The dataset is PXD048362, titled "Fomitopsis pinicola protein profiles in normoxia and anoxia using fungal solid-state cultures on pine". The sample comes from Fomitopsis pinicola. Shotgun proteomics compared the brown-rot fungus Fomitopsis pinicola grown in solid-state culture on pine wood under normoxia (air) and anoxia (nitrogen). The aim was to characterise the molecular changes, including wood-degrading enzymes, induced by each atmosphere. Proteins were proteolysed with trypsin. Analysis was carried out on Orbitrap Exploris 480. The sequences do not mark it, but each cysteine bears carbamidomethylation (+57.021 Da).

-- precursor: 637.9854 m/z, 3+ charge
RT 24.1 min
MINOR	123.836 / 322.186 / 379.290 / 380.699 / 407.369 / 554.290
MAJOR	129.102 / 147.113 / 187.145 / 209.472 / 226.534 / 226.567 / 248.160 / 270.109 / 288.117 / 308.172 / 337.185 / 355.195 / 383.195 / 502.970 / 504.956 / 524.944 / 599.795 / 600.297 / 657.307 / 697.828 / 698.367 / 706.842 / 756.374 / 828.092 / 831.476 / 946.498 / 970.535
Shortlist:
- EGTIVVDHDDGVRDGVTK (99%)
Mods: none
Formula: C79H130N24O31
Calculated monoisotopic mass: 1910.9334 Da
Mass error: +0.5 ppm
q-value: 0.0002
Order not shown by the fragments: E1-T3, H8-D9, G11-V16
Labelled peaks: 129.102 is y(1)-H2O | 147.113 is y(1) | 248.160 is y(2) | 270.109 is b(3)-H2O | 288.117 is b(3) | 383.195 is b(4)-H2O | 599.795 is y(11) 2+ | 600.297 is y(11) 2+ isotope | 657.307 is y(12) 2+ | 697.828 is y(13)-H2O 2+ | 706.842 is y(13) 2+ | 756.374 is y(14) 2+ | 831.476 is y(8) | 946.498 is y(9)